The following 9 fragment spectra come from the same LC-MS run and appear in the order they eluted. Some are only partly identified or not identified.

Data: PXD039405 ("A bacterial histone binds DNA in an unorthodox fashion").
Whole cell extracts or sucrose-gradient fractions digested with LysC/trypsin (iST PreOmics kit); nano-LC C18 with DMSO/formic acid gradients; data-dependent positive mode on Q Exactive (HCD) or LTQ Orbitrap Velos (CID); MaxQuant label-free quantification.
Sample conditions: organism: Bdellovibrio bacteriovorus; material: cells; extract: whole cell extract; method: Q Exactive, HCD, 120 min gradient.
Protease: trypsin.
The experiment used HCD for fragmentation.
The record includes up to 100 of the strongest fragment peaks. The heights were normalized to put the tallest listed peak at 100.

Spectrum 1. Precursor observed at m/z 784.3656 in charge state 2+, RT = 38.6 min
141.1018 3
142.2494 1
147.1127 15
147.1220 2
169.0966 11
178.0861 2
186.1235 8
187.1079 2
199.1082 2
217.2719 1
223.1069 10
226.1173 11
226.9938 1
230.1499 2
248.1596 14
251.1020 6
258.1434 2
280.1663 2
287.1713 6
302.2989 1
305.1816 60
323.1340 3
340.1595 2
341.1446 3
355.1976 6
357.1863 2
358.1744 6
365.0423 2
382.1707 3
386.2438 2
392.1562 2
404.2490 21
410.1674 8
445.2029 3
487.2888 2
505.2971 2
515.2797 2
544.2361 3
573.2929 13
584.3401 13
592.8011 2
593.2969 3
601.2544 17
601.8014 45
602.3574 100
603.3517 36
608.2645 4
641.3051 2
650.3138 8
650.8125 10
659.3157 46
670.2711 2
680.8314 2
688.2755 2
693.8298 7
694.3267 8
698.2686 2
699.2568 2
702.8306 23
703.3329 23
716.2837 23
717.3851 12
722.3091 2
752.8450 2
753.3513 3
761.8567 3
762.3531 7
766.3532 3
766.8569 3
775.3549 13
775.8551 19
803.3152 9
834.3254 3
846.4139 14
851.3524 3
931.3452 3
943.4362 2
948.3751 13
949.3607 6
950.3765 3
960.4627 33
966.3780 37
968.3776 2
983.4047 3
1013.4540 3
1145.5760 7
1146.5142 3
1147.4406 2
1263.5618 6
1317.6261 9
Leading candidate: unassigned

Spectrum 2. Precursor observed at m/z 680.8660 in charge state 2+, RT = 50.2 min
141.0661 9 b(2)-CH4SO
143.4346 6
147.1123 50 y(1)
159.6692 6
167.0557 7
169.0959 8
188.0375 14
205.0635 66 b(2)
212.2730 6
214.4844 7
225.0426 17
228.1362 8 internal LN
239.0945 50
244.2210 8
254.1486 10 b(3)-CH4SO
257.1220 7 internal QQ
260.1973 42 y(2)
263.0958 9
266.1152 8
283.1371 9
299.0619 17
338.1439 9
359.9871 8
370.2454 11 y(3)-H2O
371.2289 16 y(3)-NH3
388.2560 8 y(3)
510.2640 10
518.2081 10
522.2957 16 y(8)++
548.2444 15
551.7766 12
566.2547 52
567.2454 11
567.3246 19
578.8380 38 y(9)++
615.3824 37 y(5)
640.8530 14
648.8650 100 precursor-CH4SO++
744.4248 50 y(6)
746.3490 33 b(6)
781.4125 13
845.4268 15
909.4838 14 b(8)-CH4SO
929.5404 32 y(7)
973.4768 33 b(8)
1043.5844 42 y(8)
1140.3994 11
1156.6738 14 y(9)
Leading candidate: GM[Oxidation]LNK[Carbamidomethyl]EVQQLK
Estimated confidence: moderate, 75%

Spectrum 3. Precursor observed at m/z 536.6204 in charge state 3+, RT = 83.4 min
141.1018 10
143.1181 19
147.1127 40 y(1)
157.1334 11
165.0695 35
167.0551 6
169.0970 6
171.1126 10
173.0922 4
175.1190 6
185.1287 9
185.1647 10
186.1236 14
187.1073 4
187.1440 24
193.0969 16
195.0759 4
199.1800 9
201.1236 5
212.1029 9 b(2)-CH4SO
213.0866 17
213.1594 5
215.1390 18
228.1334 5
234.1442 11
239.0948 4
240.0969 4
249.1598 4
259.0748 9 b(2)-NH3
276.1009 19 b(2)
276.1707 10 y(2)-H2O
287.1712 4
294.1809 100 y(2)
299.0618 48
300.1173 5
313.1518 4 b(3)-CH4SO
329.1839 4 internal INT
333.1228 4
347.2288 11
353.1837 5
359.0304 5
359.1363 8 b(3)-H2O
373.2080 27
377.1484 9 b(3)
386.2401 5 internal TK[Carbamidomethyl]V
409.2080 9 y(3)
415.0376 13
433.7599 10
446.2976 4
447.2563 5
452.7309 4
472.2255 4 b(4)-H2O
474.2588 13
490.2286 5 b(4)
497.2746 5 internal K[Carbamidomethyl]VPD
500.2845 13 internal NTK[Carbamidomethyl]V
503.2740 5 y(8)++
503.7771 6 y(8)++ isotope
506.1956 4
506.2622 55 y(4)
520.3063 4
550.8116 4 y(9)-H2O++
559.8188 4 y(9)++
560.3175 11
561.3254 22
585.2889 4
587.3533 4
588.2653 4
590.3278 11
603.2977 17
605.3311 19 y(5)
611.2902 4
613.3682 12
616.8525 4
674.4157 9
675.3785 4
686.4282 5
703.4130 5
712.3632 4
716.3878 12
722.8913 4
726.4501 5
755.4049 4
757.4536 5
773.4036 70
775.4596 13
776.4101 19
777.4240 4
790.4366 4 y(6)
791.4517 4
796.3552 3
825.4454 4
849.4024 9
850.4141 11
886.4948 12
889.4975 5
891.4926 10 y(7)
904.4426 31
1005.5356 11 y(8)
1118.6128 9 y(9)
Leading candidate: M[Oxidation]QTIINTK[Carbamidomethyl]VPDFK
Estimated confidence: high, 90%
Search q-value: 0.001
From protein: Alkyl hydroperoxide reductase C (B9G79_06685, A0A1Z3N751)
Protein positions: 1-13

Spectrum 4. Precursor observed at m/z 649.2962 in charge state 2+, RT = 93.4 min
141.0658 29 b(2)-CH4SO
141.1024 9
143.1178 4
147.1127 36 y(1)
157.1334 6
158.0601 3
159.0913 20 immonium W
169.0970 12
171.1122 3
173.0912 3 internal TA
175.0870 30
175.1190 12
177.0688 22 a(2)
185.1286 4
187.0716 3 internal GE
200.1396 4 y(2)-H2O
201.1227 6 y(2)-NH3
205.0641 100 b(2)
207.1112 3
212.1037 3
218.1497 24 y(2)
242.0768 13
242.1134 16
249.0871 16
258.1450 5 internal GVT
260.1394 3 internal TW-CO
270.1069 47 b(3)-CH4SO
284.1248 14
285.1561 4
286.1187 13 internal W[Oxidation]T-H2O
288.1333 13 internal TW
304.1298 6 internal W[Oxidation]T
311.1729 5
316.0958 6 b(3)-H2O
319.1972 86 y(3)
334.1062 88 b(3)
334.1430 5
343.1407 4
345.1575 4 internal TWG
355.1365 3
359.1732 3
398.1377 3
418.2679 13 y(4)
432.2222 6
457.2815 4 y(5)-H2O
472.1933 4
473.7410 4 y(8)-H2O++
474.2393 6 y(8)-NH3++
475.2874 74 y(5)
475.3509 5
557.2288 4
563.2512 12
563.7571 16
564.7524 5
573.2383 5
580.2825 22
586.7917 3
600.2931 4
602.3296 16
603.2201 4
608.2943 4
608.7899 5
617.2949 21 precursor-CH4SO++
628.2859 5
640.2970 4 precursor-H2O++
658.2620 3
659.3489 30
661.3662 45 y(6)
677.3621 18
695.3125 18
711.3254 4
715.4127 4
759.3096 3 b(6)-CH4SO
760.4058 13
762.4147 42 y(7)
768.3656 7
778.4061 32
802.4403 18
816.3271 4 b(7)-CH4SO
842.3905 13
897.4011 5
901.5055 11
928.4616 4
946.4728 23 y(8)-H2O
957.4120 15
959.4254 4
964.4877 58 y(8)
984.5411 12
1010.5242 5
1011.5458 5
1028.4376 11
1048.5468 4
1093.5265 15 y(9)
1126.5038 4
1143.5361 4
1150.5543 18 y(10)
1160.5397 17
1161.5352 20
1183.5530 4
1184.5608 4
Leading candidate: M[Oxidation]GEW[Oxidation]TWGVTAK
Estimated confidence: low, 40%
Other contenders: M[Oxidation]GEWTW[Oxidation]GVTAK (very low, 35%)

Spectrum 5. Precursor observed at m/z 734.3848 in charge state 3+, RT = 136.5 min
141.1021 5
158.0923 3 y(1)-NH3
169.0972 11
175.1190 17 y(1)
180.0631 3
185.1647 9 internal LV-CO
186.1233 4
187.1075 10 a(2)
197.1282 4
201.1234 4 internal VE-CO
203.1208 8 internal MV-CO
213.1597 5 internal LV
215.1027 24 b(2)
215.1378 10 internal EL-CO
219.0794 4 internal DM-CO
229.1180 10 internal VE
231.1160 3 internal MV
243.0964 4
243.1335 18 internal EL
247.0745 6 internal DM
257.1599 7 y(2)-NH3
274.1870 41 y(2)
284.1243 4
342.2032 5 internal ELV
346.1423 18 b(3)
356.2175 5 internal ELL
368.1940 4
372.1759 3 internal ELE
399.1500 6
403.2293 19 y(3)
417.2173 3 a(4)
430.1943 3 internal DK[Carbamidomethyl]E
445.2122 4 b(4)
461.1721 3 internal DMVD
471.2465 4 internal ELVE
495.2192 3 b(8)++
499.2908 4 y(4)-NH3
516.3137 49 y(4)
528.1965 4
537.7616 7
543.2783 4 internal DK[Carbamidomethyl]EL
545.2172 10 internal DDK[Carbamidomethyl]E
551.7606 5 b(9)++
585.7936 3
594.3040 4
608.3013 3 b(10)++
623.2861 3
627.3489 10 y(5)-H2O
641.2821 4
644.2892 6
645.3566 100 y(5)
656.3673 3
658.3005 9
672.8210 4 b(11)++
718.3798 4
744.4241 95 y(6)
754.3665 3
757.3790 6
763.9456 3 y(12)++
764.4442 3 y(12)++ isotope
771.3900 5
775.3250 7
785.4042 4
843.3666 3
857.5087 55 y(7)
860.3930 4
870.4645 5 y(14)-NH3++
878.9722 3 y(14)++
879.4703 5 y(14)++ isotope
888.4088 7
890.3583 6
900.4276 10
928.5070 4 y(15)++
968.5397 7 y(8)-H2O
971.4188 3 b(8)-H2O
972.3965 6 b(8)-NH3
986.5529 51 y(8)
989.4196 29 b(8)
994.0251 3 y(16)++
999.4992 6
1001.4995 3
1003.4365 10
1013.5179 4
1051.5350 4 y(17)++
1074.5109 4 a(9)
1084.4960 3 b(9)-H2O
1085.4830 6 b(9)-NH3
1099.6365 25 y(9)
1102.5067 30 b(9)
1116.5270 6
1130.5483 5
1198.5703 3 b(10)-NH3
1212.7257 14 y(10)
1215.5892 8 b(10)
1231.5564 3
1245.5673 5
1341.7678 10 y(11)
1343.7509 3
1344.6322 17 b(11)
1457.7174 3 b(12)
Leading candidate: VDMVDDK[Carbamidomethyl]ELLELVELEVR
Estimated confidence: high, 90%
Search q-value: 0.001
From protein: Elongation factor Tu (tuf, Q6MJ00)
Protein positions: 138-155

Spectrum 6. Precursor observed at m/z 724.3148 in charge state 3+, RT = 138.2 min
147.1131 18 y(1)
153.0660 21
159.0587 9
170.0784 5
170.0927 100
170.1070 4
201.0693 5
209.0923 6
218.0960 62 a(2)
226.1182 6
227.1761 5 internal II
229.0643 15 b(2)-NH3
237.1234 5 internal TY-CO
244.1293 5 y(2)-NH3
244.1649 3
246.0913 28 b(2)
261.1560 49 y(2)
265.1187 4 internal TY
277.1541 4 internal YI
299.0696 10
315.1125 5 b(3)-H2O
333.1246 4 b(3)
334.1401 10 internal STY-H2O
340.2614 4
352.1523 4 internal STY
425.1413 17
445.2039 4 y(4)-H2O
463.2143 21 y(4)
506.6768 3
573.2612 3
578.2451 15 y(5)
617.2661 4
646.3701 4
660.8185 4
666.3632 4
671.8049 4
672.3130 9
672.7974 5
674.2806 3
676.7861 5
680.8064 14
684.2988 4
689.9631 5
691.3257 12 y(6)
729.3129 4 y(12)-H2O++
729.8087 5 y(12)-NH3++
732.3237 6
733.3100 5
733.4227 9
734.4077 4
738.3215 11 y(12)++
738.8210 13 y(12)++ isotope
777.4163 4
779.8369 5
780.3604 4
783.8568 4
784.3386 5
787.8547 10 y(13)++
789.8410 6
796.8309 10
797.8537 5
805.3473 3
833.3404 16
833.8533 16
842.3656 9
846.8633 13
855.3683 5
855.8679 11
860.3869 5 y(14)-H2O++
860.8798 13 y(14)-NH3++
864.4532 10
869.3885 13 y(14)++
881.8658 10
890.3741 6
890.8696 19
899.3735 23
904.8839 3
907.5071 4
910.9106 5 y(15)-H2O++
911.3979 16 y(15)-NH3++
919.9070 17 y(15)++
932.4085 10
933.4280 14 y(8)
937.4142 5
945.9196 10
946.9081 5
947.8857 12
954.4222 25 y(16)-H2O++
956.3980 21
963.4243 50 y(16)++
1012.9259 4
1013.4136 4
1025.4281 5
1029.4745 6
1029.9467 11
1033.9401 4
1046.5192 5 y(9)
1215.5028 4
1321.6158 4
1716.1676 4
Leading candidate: NMSTYVDYIINQIDSDNK and a calcium ion in place of two protons (+37.947 Da), position not fixed by the fragments
Estimated confidence: high, 90%
From protein: Outer membrane porin F (ompF, P02931)
Protein positions: 328-345

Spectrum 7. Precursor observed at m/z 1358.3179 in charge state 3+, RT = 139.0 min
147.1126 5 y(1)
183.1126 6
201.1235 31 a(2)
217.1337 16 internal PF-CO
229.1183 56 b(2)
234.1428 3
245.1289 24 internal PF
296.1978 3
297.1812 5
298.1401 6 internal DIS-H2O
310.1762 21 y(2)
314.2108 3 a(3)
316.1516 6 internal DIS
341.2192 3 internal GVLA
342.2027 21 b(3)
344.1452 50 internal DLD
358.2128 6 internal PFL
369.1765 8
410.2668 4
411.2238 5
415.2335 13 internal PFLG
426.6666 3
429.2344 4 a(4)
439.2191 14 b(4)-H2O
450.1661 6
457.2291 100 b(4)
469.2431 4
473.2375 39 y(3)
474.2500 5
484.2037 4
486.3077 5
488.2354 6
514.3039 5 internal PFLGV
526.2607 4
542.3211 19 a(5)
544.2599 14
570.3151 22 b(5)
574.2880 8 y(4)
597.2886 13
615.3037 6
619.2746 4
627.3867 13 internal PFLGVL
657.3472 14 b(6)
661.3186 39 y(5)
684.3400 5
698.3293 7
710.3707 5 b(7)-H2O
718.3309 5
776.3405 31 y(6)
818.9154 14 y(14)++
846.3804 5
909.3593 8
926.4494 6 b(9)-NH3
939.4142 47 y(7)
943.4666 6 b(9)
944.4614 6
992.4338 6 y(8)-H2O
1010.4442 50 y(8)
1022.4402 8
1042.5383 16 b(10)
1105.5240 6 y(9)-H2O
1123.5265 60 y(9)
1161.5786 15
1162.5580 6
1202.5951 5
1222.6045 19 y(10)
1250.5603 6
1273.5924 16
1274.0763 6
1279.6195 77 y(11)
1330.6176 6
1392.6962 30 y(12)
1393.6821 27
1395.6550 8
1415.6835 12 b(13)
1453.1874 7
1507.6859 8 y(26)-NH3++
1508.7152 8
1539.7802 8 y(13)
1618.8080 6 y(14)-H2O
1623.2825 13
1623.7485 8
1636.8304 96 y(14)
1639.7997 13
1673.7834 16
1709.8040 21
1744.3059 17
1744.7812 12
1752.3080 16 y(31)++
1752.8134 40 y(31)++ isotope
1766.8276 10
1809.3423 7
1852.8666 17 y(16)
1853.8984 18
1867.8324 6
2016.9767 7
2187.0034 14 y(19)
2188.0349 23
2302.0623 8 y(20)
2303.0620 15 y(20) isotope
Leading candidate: LDLDISATNVQNMIDKN[Deamidated]GNYSEPFLGVLAYDSTYYK
Estimated confidence: moderate, 65%
Other contenders: LDLDISATNVQNMIDKNGN[Deamidated]YSEPFLGVLAYDSTYYK (very low, 25%)
From protein: Uncharacterized protein (Bd2212, Q6ML11)
Protein positions: 676-711

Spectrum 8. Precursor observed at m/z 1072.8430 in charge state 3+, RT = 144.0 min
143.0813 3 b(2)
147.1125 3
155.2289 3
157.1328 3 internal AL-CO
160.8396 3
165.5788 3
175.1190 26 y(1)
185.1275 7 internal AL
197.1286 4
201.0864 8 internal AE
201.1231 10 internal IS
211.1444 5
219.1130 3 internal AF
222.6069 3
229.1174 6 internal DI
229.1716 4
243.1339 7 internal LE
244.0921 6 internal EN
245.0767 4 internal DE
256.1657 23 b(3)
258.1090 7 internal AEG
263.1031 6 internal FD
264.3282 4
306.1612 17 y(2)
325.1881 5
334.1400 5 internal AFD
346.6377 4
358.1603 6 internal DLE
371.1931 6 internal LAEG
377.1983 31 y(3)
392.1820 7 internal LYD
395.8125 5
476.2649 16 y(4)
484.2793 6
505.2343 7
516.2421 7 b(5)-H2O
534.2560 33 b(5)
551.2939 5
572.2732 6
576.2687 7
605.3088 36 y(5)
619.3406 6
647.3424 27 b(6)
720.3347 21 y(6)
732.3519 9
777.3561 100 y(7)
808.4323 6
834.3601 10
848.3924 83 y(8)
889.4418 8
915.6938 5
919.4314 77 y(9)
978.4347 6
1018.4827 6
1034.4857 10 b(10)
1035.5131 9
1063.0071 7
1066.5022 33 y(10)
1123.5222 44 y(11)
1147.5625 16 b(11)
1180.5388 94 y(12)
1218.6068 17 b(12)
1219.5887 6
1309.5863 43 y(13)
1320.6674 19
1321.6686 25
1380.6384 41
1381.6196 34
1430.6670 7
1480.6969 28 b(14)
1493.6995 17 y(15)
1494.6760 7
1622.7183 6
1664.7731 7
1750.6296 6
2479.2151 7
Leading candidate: AALYDISENGLAFDLELAEGGFAAGDEVAMR via the M+1 peak
Estimated confidence: very high, 98%
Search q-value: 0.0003
From protein: PilZ domain-containing protein (Bd0760, Q6MPT1)
Protein positions: 69-99

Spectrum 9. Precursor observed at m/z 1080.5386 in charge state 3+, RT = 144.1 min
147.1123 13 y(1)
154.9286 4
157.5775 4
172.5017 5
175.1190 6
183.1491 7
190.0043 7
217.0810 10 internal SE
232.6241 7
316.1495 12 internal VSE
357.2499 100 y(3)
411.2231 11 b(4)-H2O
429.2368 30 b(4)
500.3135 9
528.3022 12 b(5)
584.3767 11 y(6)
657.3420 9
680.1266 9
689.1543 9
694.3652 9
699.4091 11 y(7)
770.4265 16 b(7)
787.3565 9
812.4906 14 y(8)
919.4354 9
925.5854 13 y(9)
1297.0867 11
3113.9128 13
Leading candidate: IVSEVLESN[Deamidated]GSSSMGTVC[Carbamidomethyl]SGIM[Oxidation]ALLDAGVPLK via the M+1 peak
Estimated confidence: low, 60%
Other contenders: IVSEVLESNGSSSMGTVC[Carbamidomethyl]SGIM[Oxidation]ALLDAGVPLK via the M+2 peak (very low, 15%); IVSEVLESNGSSSM[Oxidation]GTVC[Carbamidomethyl]SGIMALLDAGVPLK via the M+2 peak (very low, 10%)
From protein: Polyribonucleotide nucleotidyltransferase (pnp, Q6MMS2)
Protein positions: 430-461